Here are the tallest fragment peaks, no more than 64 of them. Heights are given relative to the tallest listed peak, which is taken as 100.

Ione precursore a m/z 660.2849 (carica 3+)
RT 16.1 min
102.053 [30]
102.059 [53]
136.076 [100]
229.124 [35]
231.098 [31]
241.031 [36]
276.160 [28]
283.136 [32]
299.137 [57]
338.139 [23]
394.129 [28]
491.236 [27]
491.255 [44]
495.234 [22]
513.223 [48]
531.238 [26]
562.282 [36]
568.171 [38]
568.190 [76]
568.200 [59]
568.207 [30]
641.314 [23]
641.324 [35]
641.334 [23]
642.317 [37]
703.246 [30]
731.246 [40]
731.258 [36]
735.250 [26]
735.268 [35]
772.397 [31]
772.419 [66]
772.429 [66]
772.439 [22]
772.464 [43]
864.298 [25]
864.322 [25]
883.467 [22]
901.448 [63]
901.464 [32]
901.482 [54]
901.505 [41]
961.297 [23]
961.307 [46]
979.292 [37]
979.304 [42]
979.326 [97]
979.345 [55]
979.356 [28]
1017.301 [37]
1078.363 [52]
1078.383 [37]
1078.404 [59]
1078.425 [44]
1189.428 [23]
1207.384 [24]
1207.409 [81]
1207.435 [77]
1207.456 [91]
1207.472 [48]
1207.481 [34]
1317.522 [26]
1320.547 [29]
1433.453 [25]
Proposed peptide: EPEDDYDDVEIPANTEK (very strong, 99%)
Chemical formula: C83H123N19O37
Calculated mass: 1977.8327 Da
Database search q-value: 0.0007
Organism: Homo sapiens
Stretches of unproven order: E1-D7, N14-T15, E16-K17
Marked peaks: 102.05 = a1, 136.08 = imm Y, 276.16 = y2, 338.14 = b3-H2O, 394.13 = int DDY, 491.26 = y4, 562.28 = y5, 568.19 = b5-H2O, 641.32 = y6-H2O, 642.32 = y6-NH3, 731.25 = b6-H2O, 735.25 = int PEDDYD, 772.42 = y7, 864.30 = b7, 883.47 = y8-H2O, 901.46 = y8, 961.31 = b8-H2O, 979.33 = b8, 1078.38 = b9, 1189.43 = b10-H2O, 1207.44 = b10, 1320.55 = b11

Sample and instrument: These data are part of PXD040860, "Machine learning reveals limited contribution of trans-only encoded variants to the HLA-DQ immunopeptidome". The sample under study is from Homo sapiens. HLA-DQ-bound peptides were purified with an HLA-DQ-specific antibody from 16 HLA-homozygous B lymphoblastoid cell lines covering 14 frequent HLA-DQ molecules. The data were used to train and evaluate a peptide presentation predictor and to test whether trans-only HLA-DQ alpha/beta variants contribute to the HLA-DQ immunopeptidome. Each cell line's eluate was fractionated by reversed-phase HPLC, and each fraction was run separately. Recorded for this sample: run type: fraction series; strain: IHW09031; material: HLA-homozygous B lymphoblastoid cells; medium: RPMI with 15% fetal bovine serum and sodium pyruvate; extract: HLA-DQ-bound peptides (SPVL3 antibody affinity eluate); fraction: RP-HPLC fraction 19. The experiment did not involve protease digestion of the sample. Acquisition instrument: TripleTOF 5600.